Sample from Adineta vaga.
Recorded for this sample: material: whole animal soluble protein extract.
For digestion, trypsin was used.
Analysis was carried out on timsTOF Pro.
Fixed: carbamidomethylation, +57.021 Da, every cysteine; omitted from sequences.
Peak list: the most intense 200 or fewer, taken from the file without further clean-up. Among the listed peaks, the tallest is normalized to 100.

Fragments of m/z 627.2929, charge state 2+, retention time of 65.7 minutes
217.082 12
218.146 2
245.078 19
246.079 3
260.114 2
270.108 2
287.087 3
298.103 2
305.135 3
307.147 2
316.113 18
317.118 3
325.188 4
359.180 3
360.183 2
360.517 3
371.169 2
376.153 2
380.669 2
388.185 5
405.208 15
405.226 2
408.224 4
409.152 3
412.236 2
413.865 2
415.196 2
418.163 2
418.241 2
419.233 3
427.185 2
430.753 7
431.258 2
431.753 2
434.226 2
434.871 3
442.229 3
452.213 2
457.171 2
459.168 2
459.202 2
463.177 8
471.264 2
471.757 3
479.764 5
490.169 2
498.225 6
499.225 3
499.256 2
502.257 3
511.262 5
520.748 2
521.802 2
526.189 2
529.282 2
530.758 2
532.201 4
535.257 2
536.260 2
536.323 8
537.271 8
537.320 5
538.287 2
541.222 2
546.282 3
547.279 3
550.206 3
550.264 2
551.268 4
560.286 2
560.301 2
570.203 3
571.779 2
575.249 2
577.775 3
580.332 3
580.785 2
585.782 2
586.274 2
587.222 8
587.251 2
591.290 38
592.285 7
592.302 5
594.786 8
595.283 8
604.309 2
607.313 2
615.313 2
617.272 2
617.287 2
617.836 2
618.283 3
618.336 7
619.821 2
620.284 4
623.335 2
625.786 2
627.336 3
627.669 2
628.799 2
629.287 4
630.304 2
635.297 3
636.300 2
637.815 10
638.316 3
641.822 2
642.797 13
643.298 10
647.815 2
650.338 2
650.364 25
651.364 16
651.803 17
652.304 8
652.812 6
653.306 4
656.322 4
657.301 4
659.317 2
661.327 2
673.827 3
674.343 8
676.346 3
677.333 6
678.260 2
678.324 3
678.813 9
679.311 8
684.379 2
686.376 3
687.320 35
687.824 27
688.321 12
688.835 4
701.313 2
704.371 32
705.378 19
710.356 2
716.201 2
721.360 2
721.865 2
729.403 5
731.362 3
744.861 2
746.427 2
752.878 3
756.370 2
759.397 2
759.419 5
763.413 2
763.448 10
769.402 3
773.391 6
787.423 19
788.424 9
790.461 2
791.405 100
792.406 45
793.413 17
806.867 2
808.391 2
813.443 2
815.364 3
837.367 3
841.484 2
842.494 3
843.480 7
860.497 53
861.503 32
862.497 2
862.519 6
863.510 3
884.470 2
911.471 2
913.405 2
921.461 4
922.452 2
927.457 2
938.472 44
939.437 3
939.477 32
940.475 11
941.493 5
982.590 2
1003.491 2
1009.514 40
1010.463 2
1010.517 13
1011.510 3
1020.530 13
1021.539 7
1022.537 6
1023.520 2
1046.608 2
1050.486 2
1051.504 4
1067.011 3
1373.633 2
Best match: DEAFSLWTER
Chance of being right: 0.99
Alternatives: none
Mods: none; Theoretical neutral mass: 1252.5724 Da; Intensity explained: 38%; Cleavages seen: 6 of 9; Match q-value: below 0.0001; Measured neutral mass: 1252.571 Da
Marked peaks: a2 (217.082); b2 (245.078); b2+i (246.079); b3-H2O (298.103); b3 (316.113); b3+i (317.118); y3-NH3 (388.185); y3 (405.208); b4 (463.177); b5-H2O (532.201); b5 (550.206); y4 (591.290); precursor-H2O^2 (618.283); y5 (704.371); y5+i (705.378); y6-H2O (773.391); y6 (791.405); y6+i (792.406); y6+2i (793.413); y7 (938.472); y7+i (939.477); y7+2i (940.475); y8 (1009.514); y8+i (1010.517)